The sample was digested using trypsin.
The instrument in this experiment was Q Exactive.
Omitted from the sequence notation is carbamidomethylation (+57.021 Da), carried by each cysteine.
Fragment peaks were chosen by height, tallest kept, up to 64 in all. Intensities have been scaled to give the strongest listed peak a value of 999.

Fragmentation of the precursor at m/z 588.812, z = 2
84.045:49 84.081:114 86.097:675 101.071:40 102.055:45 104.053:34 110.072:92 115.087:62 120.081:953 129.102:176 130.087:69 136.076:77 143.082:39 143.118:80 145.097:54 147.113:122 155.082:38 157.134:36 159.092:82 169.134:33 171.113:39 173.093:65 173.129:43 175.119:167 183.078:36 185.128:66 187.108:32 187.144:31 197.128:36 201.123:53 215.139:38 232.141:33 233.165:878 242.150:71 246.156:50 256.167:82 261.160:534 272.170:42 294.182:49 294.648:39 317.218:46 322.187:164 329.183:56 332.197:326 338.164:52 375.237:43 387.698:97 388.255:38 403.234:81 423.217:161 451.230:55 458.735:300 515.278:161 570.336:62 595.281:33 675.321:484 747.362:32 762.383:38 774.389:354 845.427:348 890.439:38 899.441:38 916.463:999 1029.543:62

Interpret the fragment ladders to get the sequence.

The precursor has m/z 588.812 and charge 2+, which gives a neutral mass of 1175.609 Da.

The y ladder begins at 19.018 (water plus a proton) and is read from the C-terminus:
y1 175.119: +156.101 = R
y2 322.187: +147.068 = F
y3 451.230: +129.043 = E
y5 675.321: +224.091 = a gap consistent with H + S
y6 774.389: +99.068 = V
y7 845.427: +71.038 = A
y8 916.463: +71.036 = A
y9 1029.543: +113.080 = L/I
From the end of the y ladder to the whole peptide (MH+): 147.07 = F

The b-ion series, read from the N-terminus, with a start of 1.007 (one proton):
b2 261.160: +260.153 = a gap consistent with F + L/I
b3 332.197: +71.037 = A
b4 403.234: +71.037 = A

These singly charged ions give only part of the sequence: FLAAV[224.091]EFR. Leu and Ile weigh the same, so both are written L.

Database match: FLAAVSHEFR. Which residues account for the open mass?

- SH: calculated 224.091, observed 224.091
Whole peptide: calculated 1175.609 Da, measured 1175.609.

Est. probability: 99%
Marked peaks: {"916.463": "y8", "120.081": "Imm-F", "233.165": "a2", "86.097": "Imm-L/I", "261.160": "b2", "675.321": "y5", "774.389": "y6", "845.427": "y7", "332.197": "b3", "458.735": "y8^2+", "175.119": "y1", "322.187": "y2", "423.217": "y7^2+", "515.278": "y9^2+", "387.698": "y6^2+", "110.072": "Imm-H", "256.167": "int. LAA", "403.234": "b4", "143.118": "int. AV-CO", "242.150": "int. AAV", "185.128": "int. LA", "1029.543": "y9", "115.087": "int. AA-CO", "329.183": "int. AAVS", "451.230": "y3", "338.164": "y5^2+", "84.045": "Imm-E-H2O", "102.055": "Imm-E", "375.237": "a4", "143.082": "int. AA", "171.113": "int. AV", "899.441": "y8-NH3", "157.134": "int. LA-CO", "187.108": "int. VS"}